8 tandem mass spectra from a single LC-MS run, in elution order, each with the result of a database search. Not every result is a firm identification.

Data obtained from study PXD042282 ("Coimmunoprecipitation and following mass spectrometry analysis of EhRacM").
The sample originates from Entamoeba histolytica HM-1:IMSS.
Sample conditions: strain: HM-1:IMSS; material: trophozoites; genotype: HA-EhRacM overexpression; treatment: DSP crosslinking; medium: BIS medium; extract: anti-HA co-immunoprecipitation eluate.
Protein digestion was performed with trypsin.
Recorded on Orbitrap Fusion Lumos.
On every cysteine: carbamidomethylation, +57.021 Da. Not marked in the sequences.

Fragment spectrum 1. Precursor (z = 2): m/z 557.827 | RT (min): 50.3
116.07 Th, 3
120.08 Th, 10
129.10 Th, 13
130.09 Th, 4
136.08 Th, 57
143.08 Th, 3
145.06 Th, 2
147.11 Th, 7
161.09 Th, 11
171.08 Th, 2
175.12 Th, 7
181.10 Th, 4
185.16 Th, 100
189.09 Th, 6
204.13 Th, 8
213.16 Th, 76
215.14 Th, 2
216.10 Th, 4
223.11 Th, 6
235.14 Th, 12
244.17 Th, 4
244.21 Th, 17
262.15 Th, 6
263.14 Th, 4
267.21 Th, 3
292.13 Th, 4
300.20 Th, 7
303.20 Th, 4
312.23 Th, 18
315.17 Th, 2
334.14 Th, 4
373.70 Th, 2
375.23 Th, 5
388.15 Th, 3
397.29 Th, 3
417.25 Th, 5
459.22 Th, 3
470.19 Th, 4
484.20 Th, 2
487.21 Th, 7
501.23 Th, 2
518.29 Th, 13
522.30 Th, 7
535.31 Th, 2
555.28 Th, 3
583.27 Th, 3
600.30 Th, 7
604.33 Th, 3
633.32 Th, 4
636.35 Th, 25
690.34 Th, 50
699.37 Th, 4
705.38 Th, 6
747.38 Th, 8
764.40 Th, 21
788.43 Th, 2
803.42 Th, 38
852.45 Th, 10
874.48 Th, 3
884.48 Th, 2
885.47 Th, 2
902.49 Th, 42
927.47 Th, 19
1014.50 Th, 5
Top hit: VIVIGDTNVGK
Match confidence: secure
Alternative assignments: none
Order taken from the database: V1-I2
Ions assigned: 129.10 -> y1-H2O, 130.09 -> y1-NH3, 147.11 -> y1, 185.16 -> a2, 204.13 -> y2, 213.16 -> b2, 216.10 -> internal-TN, 303.20 -> y3, 312.23 -> b3, 315.17 -> internal-TNV, 388.15 -> internal-GDTN, 417.25 -> y4, 518.29 -> y5, 633.32 -> y6, 690.34 -> y7, 803.42 -> y8, 884.48 -> y9-H2O, 885.47 -> y9-NH3, 902.49 -> y9
Further peaks fit a co-eluting peptide: TSYQNFISR (2+), giving 175.12 -> y1, 189.09 -> b2, 262.15 -> y2, 375.23 -> y3, 522.30 -> y4, 636.35 -> y5, 764.40 -> y6, 927.47 -> y7, 1014.50 -> y8

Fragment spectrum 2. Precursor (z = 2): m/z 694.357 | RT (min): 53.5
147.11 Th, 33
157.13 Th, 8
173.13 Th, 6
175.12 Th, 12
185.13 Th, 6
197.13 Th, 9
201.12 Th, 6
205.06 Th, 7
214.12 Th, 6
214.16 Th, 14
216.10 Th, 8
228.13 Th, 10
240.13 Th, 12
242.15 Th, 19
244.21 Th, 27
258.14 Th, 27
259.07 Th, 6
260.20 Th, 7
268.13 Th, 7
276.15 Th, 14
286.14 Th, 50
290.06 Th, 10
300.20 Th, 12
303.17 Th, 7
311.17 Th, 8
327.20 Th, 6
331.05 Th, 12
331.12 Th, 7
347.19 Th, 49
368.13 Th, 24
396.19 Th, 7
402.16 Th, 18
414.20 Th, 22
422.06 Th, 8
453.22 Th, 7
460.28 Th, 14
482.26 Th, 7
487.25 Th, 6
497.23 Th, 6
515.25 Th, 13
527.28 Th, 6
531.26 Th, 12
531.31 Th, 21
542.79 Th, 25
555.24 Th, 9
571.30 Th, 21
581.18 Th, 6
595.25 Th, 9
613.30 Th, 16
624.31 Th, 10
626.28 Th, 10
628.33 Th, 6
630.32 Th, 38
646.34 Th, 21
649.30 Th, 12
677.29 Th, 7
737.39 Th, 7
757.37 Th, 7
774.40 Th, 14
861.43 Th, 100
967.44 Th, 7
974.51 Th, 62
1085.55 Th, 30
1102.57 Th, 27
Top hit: DGIQLSQDAIAEK
Match confidence: secure
Alternative assignments: none
Taxon: Entamoeba histolytica
Order taken from the database: D1-I3
Ions assigned: 147.11 -> y1, 157.13 -> internal-AI-CO, 173.13 -> internal-LS-CO, 185.13 -> internal-AI, 201.12 -> internal-LS, 214.16 -> internal-IQ-CO, 216.10 -> internal-SQ, 242.15 -> internal-IQ, 258.14 -> a3, 268.13 -> b3-H2O, 276.15 -> y2, 286.14 -> b3, 331.12 -> internal-SQD, 347.19 -> y3, 396.19 -> b4-H2O, 402.16 -> internal-SQDA, 414.20 -> b4, 460.28 -> y4, 527.28 -> b5, 531.31 -> y5, 542.79 -> y10-H2O 2+, 628.33 -> y6-H2O, 646.34 -> y6, 757.37 -> y7-NH3, 774.40 -> y7, 861.43 -> y8, 974.51 -> y9, 1085.55 -> y10-NH3, 1102.57 -> y10

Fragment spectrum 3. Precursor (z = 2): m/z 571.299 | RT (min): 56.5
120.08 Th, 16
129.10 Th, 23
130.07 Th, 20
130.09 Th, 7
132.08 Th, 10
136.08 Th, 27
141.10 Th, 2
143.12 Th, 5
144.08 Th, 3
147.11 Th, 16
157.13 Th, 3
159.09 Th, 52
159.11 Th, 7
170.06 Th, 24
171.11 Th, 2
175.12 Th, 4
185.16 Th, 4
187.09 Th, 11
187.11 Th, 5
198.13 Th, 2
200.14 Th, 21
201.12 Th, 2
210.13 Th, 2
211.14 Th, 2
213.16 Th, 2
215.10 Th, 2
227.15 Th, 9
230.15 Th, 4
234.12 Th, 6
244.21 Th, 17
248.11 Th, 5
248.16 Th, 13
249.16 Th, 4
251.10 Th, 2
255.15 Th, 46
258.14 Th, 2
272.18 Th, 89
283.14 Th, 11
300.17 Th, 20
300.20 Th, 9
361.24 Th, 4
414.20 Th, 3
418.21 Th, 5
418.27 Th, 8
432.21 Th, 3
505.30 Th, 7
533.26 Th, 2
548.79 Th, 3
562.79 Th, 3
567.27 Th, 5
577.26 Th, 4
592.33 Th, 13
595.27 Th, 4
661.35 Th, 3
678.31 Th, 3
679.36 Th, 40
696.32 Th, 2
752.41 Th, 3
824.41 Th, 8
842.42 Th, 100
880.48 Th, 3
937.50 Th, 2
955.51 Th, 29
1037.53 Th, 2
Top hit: WLYSSSGLTK
Match confidence: secure
Alternative assignments: none
Order taken from the database: none
Ions assigned: 129.10 -> y1-H2O, 130.09 -> y1-NH3, 136.08 -> imm Y, 143.12 -> internal-GL-CO, 147.11 -> y1, 159.09 -> imm W, 171.11 -> internal-GL, 230.15 -> y2-H2O, 248.16 -> y2, 251.10 -> internal-YS, 258.14 -> internal-SGL, 272.18 -> a2, 300.17 -> b2, 361.24 -> y3, 418.27 -> y4, 505.30 -> y5, 562.79 -> precursor-NH3 2+, 592.33 -> y6, 661.35 -> y7-H2O, 679.36 -> y7, 824.41 -> y8-H2O, 842.42 -> y8, 937.50 -> y9-H2O, 955.51 -> y9

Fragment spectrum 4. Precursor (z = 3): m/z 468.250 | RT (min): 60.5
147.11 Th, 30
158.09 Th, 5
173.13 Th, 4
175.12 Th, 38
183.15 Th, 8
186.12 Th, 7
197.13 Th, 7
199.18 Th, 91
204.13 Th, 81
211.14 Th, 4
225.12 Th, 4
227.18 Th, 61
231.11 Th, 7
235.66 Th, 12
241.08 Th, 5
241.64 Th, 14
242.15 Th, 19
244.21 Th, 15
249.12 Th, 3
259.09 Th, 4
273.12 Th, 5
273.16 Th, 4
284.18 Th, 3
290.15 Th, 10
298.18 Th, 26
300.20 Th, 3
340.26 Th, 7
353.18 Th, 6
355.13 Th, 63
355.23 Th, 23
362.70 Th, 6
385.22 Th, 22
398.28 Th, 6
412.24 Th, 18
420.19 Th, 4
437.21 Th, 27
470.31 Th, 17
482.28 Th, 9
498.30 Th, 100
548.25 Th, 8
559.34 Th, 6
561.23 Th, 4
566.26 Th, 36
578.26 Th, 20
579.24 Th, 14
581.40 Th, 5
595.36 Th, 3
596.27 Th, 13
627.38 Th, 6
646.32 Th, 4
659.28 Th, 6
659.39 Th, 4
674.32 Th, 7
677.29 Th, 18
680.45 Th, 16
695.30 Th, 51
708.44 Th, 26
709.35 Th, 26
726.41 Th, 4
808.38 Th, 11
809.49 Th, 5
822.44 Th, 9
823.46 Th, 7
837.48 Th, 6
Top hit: LRDIPLEEFDR
Match confidence: secure
Alternative assignments: none
Taxon: Entamoeba histolytica
Order taken from the database: L1-D3
Ions assigned: 158.09 -> y1-NH3, 175.12 -> y1, 273.12 -> y2-NH3, 290.15 -> y2, 298.18 -> b5 2+, 385.22 -> b3, 420.19 -> y3-NH3, 437.21 -> y3, 470.31 -> a4, 482.28 -> internal-RDIP, 498.30 -> b4, 548.25 -> y4-H2O, 566.26 -> y4, 595.36 -> b5, 677.29 -> y5-H2O, 680.45 -> a6, 695.30 -> y5, 708.44 -> b6, 808.38 -> y6, 809.49 -> a7, 837.48 -> b7

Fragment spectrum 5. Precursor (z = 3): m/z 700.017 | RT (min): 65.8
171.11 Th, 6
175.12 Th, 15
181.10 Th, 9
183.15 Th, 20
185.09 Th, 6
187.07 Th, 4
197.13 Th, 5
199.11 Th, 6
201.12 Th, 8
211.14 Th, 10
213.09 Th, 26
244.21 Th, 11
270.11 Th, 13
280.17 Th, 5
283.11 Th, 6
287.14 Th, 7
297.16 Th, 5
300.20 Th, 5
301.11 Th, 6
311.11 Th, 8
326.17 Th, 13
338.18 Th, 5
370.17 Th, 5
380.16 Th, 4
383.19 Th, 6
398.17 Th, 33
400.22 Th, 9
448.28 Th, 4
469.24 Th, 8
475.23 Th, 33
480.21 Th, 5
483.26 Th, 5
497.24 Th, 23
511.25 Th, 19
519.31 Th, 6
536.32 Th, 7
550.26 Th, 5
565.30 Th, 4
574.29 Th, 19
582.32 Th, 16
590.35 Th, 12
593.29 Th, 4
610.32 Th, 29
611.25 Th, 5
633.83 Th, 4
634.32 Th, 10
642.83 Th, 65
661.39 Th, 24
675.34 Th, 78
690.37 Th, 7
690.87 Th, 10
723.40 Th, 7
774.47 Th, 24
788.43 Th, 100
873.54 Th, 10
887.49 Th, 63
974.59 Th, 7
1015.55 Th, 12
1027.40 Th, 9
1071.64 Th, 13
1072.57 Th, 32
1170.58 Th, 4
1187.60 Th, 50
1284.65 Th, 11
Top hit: M[+15.9949]YTAQTGEEPTVLAAATSIK
Match confidence: probable
Alternative assignments: none
Taxon: Entamoeba histolytica
Order taken from the database: M1-Y2, T3-Q5, T6-E9, T17-K20
Ions assigned: 283.11 -> a2, 311.11 -> b2, 448.28 -> y4, 519.31 -> y5, 536.32 -> y11 2+, 590.35 -> y6, 611.25 -> b5, 661.39 -> y7, 774.47 -> y8, 873.54 -> y9, 974.59 -> y10, 1027.40 -> b9, 1071.64 -> y11

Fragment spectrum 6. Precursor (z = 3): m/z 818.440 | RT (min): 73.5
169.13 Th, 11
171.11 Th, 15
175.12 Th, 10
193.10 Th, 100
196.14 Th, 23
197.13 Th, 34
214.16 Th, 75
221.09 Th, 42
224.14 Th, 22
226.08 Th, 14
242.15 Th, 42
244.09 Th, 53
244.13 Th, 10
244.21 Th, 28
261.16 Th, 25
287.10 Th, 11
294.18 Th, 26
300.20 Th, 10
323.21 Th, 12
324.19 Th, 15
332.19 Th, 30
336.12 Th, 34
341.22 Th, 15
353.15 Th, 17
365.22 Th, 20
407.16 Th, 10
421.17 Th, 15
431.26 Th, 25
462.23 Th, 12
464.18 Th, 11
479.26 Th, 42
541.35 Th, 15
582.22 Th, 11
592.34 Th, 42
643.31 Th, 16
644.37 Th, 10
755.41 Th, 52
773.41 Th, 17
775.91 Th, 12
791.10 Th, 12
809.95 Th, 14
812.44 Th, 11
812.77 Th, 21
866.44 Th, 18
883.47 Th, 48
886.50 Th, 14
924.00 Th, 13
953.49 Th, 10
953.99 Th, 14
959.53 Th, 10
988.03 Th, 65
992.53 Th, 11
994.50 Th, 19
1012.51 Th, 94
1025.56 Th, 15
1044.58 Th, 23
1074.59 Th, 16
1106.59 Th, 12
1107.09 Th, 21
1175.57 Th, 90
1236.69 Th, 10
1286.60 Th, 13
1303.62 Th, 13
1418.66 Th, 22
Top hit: QIVLEM[+15.9949]RPVIENEIENVVANK
Match confidence: probable
Alternative assignments: none
Taxon: Entamoeba histolytica
Order taken from the database: Q1-I2, L4-I14, N16-V17, N20-K21
Ions assigned: 214.16 -> a2, 224.14 -> b2-H2O, 242.15 -> b2, 244.13 -> y2-NH3, 261.16 -> y2, 323.21 -> b3-H2O, 324.19 -> b3-NH3, 332.19 -> y3, 341.22 -> b3, 431.26 -> y4, 644.37 -> y6, 755.41 -> y7-H2O, 773.41 -> y7, 812.44 -> precursor-H2O 3+, 812.77 -> precursor-NH3 3+, 953.49 -> b16-H2O 2+, 953.99 -> b16-NH3 2+, 1074.59 -> y19-CH4SO 2+, 1106.59 -> y19 2+, 1107.09 -> y19 2+ 13C

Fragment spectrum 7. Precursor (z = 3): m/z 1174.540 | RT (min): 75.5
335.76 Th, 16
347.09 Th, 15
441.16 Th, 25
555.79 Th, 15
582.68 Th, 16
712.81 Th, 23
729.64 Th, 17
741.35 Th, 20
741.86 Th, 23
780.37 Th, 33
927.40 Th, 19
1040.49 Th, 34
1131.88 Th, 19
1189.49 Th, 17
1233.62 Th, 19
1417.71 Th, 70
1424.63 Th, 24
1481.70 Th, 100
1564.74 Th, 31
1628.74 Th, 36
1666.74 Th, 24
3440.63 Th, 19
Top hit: ESNSGVDKYEIDSIEQVM[+15.9949]PSGSILM[+15.9949]NFENTR
Match confidence: uncertain
Alternative assignments: none
Ions assigned: 712.81 -> b13 2+, 741.35 -> y13 2+, 741.86 -> y13 2+ 13C, 780.37 -> y6, 927.40 -> y7, 1040.49 -> y8, 1233.62 -> y11-CH4SO, 1417.71 -> y13-CH4SO, 1424.63 -> b13, 1481.70 -> y13, 1564.74 -> y14-CH4SO, 1628.74 -> y14, 1666.74 -> b15

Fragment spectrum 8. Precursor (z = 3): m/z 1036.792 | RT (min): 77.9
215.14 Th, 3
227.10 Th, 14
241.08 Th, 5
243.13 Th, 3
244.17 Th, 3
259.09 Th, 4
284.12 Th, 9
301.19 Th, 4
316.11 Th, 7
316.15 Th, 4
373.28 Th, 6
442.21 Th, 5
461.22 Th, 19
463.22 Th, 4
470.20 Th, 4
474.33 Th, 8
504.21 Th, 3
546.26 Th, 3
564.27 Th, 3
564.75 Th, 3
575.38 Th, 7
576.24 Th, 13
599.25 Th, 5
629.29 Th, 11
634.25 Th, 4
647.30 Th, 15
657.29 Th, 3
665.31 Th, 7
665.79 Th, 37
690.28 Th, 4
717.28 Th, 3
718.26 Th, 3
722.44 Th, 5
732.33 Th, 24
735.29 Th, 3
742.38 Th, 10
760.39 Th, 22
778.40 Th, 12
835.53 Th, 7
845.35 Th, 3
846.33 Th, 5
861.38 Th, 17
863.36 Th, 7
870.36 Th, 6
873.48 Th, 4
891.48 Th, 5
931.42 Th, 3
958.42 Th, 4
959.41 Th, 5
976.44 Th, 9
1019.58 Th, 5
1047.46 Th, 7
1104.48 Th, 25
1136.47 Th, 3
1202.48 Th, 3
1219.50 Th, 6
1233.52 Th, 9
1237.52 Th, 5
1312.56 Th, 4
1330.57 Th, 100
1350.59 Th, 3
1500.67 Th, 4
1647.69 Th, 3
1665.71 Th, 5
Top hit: FGEDANTQICTLEEGIPEGWEGVDCGPK
Match confidence: secure
Alternative assignments: none
Taxon: Entamoeba histolytica
Order taken from the database: F1-N6, G22-V23, P27-K28
Ions assigned: 215.14 -> internal-TL, 227.10 -> internal-PE, 241.08 -> internal-EE-H2O, 243.13 -> internal-LE, 244.17 -> y2, 259.09 -> internal-EE, 284.12 -> internal-PEG, 301.19 -> y3, 316.11 -> internal-EDA, 461.22 -> y4, 470.20 -> internal-PEGW, 504.21 -> internal-CTLE, 576.24 -> y5, 599.25 -> internal-PEGWE, 634.25 -> b6, 665.79 -> y12 2+, 717.28 -> b7-H2O, 718.26 -> b7-NH3, 732.33 -> y7, 735.29 -> b7, 845.35 -> b8-H2O, 846.33 -> b8-NH3, 861.38 -> y8, 863.36 -> b8, 958.42 -> b9-H2O, 959.41 -> b9-NH3, 976.44 -> b9, 1047.46 -> y9, 1104.48 -> y10, 1136.47 -> b10, 1219.50 -> b11-H2O, 1233.52 -> y11, 1237.52 -> b11, 1312.56 -> y12-H2O, 1330.57 -> y12, 1350.59 -> b12, 1500.67 -> y14, 1647.69 -> b15-H2O, 1665.71 -> b15